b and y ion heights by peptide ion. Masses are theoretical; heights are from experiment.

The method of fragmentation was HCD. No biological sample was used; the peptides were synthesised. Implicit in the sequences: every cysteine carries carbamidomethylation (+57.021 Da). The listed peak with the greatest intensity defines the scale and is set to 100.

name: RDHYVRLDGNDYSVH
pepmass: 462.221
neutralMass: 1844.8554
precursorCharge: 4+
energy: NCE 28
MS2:
156.077[100] [y1]
171.592[1] [y3++]
205.101[15] [b3++]
253.124[5] [y4++]
255.145[12] [y2]
272.135[12] [b2]
276.481[1] [b6+++]
286.632[5] [b4++]
310.637[2] [y5++]
314.175[1] [b7+++]
336.167[1] [b5++]
342.177[50] [y3]
352.518[12] [b8+++]
371.525[4] [b9+++]
409.194[25] [b3]
409.539[14] [b10+++]
414.217[2] [b6++]
447.881[31] [b11+++]
470.759[1] [b7++]
479.897[1] [y12+++]
505.241[19] [y4]
525.583[4] [y13+++]
528.273[13] [b8++]
531.246[2] [b13+++]
556.783[31] [b9++]
572.258[2] [b4]
588.276[3] [y10++]
613.805[32] [b10++]
620.267[9] [y5]
637.810[8] [y11++]
671.318[64] [b11++]
671.326[64] [b5]
719.341[6] [y12++]
752.850[4] [b12++]
787.871[10] [y13++]
791.332[1] [y7]
796.366[6] [b13++]

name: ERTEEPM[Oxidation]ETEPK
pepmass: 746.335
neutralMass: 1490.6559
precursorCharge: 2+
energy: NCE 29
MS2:
147.113[7] [y1]
244.166[100] [y2]
286.151[3] [b2]
371.672[1] [b6++]
373.208[3] [y3]
387.199[1] [b3]
445.190[2] [b7++]
474.256[9] [y4]
509.711[3] [b8++]
516.241[7] [b4]
560.235[3] [b9++]
603.298[2] [y5]
624.756[2] [b10++]
645.284[22] [b5]
681.814[10] [y11++]
742.337[1] [b6]
847.387[9] [y7]
889.372[3] [b7]
976.429[2] [y8]
1018.415[8] [b8]
1105.472[1] [y9]
1119.462[5] [b9]
1206.519[2] [y10]
1248.505[47] [b10]

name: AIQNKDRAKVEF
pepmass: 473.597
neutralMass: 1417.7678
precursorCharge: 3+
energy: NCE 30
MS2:
166.086[21] [y1]
185.128[16] [b2]
295.129[4] [y2]
313.187[4] [b3]
375.219[6] [y6++]
394.197[2] [y3]
432.732[3] [y7++]
496.780[5] [y8++]
513.296[7] [b9++]
553.801[37] [y9++]
562.830[7] [b10++]
617.831[100] [y10++]
627.352[17] [b11++]
670.352[2] [b6]
674.373[13] [y11++]
749.430[2] [y6]
864.457[3] [y7]
992.552[3] [y8]
1106.595[2] [y9]